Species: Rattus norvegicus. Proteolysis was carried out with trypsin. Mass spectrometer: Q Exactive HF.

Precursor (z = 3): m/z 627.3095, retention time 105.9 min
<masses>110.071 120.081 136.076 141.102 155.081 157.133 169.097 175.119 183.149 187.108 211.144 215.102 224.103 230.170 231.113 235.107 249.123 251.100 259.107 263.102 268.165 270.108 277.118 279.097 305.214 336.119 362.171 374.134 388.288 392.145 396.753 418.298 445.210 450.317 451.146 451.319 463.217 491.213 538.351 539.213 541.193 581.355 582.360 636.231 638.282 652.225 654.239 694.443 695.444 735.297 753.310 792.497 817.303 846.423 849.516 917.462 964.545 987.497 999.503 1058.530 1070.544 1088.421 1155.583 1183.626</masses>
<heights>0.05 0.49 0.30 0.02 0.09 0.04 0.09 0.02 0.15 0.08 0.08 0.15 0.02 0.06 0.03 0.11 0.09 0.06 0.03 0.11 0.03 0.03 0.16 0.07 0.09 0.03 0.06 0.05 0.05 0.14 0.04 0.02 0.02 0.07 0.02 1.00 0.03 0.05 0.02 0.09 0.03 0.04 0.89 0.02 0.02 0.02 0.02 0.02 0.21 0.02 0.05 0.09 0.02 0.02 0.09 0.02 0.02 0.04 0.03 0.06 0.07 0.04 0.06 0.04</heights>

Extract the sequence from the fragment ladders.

For precursor m/z 627.3095 and charge 3+: neutral mass 1878.907 Da.

In the y series, reading runs from the C-terminus and begins at water plus a proton (19.018):
y1 451.319: +432.301 = K(+304.21)
y2 582.360: +131.041 = M
y3 695.444: +113.084 = L/I
y4 792.497: +97.053 = P
y5 849.516: +57.019 = G
y6 964.545: +115.029 = D
Last y ion to whole peptide (MH+): 915.37 = an unresolved gap

The b series is read from the N-terminus and starts from a proton (1.007):
b2 215.102: +214.095 = a gap that could be D + V
b3 362.171: +147.069 = F
b4 491.213: +129.042 = E
b5 638.282: +147.069 = F
b6 753.310: +115.028 = D
b(n) 1088.421: +335.111 = an unresolved gap

b 753.310 plus y 964.545 differs from the neutral mass plus two protons by 163.07 = Y

So far the sequence reads <gap 214.095>FEFDYDGPLMK[+304.2071], with masses in place of the unread parts. Any L could be I.

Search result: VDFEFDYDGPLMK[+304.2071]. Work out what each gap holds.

VD weighs 214.095, for the gap of 214.095.
Peptide mass: 1878.903 Da (calculated).

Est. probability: 0.99
Labelled peaks: 451.319 = y1+; 582.360 = y2+; 120.081 = immonium F; 136.076 = immonium Y; 695.444 = y3+; 277.118 = int. FE; 215.102 = b2+; 183.149 = int. PL-CO; 392.145 = int. DFE; 263.102 = int. DF; 235.107 = int. DF-CO; 305.214 = cleaved tag; 249.123 = int. FE-CO; 849.516 = y5+; 539.213 = int. DFEF; 792.497 = y4+; 155.081 = int. GP; 187.108 = a2+; 211.144 = int. PL; 279.097 = int. DY; 362.171 = b3+; 251.100 = int. DY-CO; 491.213 = b4+; 374.134 = int. DFE-H2O; 753.310 = b6+; 1088.421 = b9+; 396.753 = y4++; 259.107 = int. FE-H2O; 541.193 = int. FDYD; 463.217 = a4+; 270.108 = int. DGP; 336.119 = int. YDG; 268.165 = int. GPL; 451.146 = int. DYDG; 638.282 = b5+; 964.545 = y6+; 735.297 = b6-H2O+